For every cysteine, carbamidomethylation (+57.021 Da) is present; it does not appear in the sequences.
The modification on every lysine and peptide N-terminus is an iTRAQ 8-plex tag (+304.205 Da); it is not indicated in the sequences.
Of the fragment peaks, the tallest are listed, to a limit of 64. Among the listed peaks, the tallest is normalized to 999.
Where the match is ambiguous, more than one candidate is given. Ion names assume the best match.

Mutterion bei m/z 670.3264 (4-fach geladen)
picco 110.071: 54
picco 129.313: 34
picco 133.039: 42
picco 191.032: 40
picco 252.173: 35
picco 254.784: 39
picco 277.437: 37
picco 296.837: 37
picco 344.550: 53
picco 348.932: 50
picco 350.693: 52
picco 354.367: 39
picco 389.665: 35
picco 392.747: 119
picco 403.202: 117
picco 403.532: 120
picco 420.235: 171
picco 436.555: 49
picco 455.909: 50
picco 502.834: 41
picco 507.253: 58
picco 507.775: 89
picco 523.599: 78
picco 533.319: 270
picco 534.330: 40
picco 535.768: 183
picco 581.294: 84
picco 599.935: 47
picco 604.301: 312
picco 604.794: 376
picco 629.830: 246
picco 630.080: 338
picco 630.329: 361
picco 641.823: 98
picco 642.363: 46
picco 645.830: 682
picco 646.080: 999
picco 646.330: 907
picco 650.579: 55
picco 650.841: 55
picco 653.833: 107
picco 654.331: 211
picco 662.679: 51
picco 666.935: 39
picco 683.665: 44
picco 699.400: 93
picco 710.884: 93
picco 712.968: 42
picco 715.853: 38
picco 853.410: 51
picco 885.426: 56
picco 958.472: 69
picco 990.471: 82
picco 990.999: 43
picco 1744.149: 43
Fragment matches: nothing assigned
Peptide: no confident match
Neutral mass: 2677.276 Da

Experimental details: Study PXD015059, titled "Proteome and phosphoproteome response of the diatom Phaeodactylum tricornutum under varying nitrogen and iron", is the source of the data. Sample organism: Phaeodactylum tricornutum. Experimental condition: material: cells; fraction: fraction 2. The measurements were made on LTQ Orbitrap Velos.